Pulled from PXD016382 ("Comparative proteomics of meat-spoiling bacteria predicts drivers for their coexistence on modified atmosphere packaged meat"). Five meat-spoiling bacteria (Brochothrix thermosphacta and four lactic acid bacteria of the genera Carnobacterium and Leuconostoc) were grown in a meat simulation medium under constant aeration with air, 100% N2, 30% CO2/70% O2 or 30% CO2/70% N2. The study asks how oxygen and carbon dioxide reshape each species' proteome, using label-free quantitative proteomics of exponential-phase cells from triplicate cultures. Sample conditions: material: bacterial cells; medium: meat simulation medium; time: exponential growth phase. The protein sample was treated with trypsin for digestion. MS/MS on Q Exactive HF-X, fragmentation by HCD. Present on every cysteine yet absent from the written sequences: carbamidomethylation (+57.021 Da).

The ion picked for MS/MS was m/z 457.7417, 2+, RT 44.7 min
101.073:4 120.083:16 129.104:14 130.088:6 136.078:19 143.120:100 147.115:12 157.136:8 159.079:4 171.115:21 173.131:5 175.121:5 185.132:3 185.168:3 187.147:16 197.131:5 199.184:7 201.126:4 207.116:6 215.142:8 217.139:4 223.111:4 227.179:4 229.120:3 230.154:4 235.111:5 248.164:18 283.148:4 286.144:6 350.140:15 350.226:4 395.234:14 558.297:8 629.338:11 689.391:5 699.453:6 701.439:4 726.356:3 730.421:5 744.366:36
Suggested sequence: GLDAYFTK, high
Formula: C43H63N9O13 | Mass error: +15.6 ppm | Bond coverage: 6 of 7 | Species: Brochothrix thermosphacta | Observed mass: 913.469 Da
Marked peaks:
101.073 4 unassigned
120.083 16 immonium F
129.104 14 y1-H2O
130.088 6 y1-NH3
136.078 19 immonium Y
143.120 100 a2
147.115 12 y1
157.136 8 unassigned
159.079 4 unassigned
171.115 21 b2
173.131 5 unassigned
175.121 5 unassigned
185.132 3 unassigned
185.168 3 unassigned
187.147 16 unassigned
197.131 5 unassigned
199.184 7 unassigned
201.126 4 internal LD-CO
207.116 6 internal AY-CO
215.142 8 unassigned
217.139 4 unassigned
223.111 4 unassigned
227.179 4 unassigned
229.120 3 internal LD
230.154 4 y2-H2O
235.111 5 internal AY
248.164 18 y2
283.148 4 unassigned
286.144 6 b3
350.140 15 internal DAY
350.226 4 unassigned
395.234 14 y3
558.297 8 y4
629.338 11 y5
689.391 5 unassigned
699.453 6 unassigned
701.439 4 unassigned
726.356 3 y6-H2O
730.421 5 unassigned
744.366 36 y6